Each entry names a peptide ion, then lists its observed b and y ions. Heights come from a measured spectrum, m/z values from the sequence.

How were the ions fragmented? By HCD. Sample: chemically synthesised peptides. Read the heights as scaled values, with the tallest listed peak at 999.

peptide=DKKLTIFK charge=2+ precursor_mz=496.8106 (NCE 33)
147.1128 999 y1
244.1292 200 b2
294.1812 679 y2
372.2242 90 b3
375.2496 60 y6²⁺
407.2653 140 y3
439.2971 539 y7²⁺
485.3082 130 b4
508.3130 290 y4
586.3559 130 b5
621.3970 639 y5
699.4399 170 b6
749.4920 949 y6
846.5084 120 b7

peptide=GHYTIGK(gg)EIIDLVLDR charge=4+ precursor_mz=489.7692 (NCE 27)
175.1190 110 y1
195.0876 70 b2
202.1186 40 y3²⁺
251.6528 70 y4²⁺
290.1459 140 y2
291.1522 20 b7³⁺
308.1949 20 y5²⁺
358.1510 50 b3
403.2299 999 y3
436.2247 30 b7²⁺
459.1987 80 b4
500.7460 50 b8²⁺
502.2984 360 y4
557.2880 150 b9²⁺
572.2827 50 b5
613.8300 70 b10²⁺
615.3824 80 y5
629.3042 20 b6
671.3435 470 b11²⁺
692.8934 20 y11²⁺
727.8856 190 b12²⁺
730.4094 110 y6
871.4421 20 b7
1000.4847 30 b8
1113.5687 30 b9
1341.6797 20 b11

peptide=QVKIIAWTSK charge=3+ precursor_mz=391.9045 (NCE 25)
147.1128 220 y1
168.0999 20 y3²⁺
228.1343 50 b2
234.1448 330 y2
261.1396 110 y4²⁺
296.6581 70 y5²⁺
327.2209 10 b6²⁺
335.1925 739 y3
353.2001 30 y6²⁺
356.2292 40 b3
469.3133 200 b4
473.7896 100 y8²⁺
514.3004 30 b9²⁺
521.2719 869 y4
523.3239 170 y9²⁺
582.3973 60 b5
592.3090 999 y5
653.4344 50 b6
705.3930 200 y6
818.4771 90 y7

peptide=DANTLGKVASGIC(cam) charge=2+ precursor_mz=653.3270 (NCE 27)
179.0485 999 y1
187.0713 50 b2
292.1326 70 y2
301.1143 40 b3
349.1540 20 y3
402.1619 130 b4
436.1860 50 y4
507.2232 30 y5
507.7644 10 b11²⁺
515.2460 50 b5
572.2675 20 b6
606.2916 20 y6
700.3624 10 b7
734.3865 30 y7
791.4080 220 y8
799.4308 50 b8
870.4680 60 b9
904.4921 90 y9
957.5000 30 b10
1005.5397 40 y10
1014.5214 90 b11
1119.5826 10 y11
1127.6055 90 b12

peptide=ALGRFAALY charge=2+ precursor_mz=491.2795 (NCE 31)
182.0812 729 y1
185.1284 80 b2
295.1652 160 y2
308.6819 20 b6²⁺
344.2005 30 b7²⁺
398.2510 40 b4
545.3195 20 b5
616.3566 170 b6
687.3937 999 b7
797.4304 230 y7
800.4777 689 b8
910.5145 20 y8

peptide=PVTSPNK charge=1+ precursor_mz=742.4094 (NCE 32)
147.1128 50 y1
197.1284 110 b2
261.1557 70 y2
298.1761 70 b3
358.2085 999 y3
385.2082 110 b4
445.2405 250 y4
546.2882 240 y5
596.3038 40 b6
645.3566 70 y6

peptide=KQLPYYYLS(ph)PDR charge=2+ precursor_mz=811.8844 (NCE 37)
175.1190 641 y1
257.1608 379 b2
290.1459 21 y2
370.2449 683 b3
387.1987 999 y3
554.1970 53 y4
627.2656 21 y9²⁺
830.3444 63 y6
956.4876 32 b7
993.4077 63 y7
1253.5238 116 y9

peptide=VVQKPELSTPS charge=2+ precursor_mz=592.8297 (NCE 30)
106.0499 30 y1
199.1441 80 b2
203.1026 999 y2
304.1503 60 y3
327.2027 60 b3
455.2976 20 b4
681.3930 10 b6
730.3618 20 y7
794.4771 40 b7
858.4567 40 y8
881.5091 30 b8
982.5568 150 b9
986.5153 30 y9

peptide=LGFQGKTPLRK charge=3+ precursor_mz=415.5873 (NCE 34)
147.1128 30 y1
171.1128 120 b2
257.1790 100 y4²⁺
303.2139 60 y2
307.7029 30 y5²⁺
318.1812 20 b3
371.7503 20 y6²⁺
400.2610 90 y7²⁺
415.2320 30 b8²⁺
416.2980 90 y3
464.2903 180 y8²⁺
513.3508 999 y4
537.8246 160 y9²⁺
566.3353 739 y10²⁺
614.3984 709 y5
742.4934 160 y6
799.5148 879 y7
927.5734 180 y8